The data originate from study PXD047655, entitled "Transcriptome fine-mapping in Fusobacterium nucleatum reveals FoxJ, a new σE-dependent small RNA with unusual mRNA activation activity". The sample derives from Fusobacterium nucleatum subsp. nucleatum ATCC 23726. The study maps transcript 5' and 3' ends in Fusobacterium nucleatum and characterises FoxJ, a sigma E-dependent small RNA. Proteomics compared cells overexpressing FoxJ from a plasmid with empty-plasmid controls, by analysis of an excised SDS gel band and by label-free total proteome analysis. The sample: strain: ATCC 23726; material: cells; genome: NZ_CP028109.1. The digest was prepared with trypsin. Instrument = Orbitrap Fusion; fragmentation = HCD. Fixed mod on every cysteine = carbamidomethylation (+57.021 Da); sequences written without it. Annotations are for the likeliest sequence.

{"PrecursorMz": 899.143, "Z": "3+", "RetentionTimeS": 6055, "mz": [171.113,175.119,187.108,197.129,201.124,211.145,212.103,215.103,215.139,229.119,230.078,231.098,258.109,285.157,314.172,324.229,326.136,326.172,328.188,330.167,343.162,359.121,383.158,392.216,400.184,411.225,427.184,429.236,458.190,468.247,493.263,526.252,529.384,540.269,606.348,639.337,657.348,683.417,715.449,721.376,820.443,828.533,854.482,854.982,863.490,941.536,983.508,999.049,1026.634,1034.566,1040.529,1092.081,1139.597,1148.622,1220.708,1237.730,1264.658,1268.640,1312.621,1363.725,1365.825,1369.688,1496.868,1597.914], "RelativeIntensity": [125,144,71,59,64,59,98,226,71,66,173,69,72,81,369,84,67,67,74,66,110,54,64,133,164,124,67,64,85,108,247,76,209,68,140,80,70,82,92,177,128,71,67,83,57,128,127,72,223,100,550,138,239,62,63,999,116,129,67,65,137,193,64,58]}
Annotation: 175.119: y1 +R | 529.384: y4 +LLK | 715.449: y6 +AD | 828.533: y7 +L | 1026.634: y9 +PT | 1237.730: y11 +PN | 1365.825: y12 +K | 683.417: y12^2 | 1496.868: y13 +M | 1597.914: y14 +T | 863.490: y15^2 +Q | 941.536: y17^2 +GV | 999.049: y18^2 +D | 1034.566: y19^2 +A | 1092.081: y20^2 +D | 1148.622: y21^2 +L | 171.113: b2 +GL | 285.157: b3 +N | 400.184: b4 +D | 1220.708: y11-17 | 854.482: y15-18^2 | 854.982: y15-17^2 | 383.158: b4-17 | 197.129: internal-TL-18 | 201.124: internal-DL-28 | 212.103: internal-PN | 215.139: internal-TL | 229.119: internal-DL | 230.078: internal-ND | 343.162: internal-LND | 359.121: internal-DADG | 458.190: internal-NDLD
Putative peptide: GLNDLDADGVQTMKPNPTLADLLKR (prob. 0.99)
Modifications: none
Formula: C115H195N33O39S
Monoisotopic mass: 2694.4011 Da
Explained intensity: 49%
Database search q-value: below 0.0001
Protein match: Fructose-bisphosphate aldolase class 1 (fda, Q8RGH3)
Organism: Fusobacterium nucleatum
Neutral mass: 2694.407 Da
Order not shown by the fragments: G1-L2, G9-V10, P15-N16, P17-T18, A20-D21, L22-K24
Likely also present: VDVLTEVGYVDITGTSK, charge 2, m/z 898.47; its peaks: 215.103: b2 | 314.172: b3 | 392.216: y4 | 493.263: y5 | 606.348: y6 | 657.348: b6 | 721.376: y7 | 820.443: y8 | 983.508: y9 | 1040.529: y10 | 1139.597: y11 | 1268.640: y12 | 1369.688: y13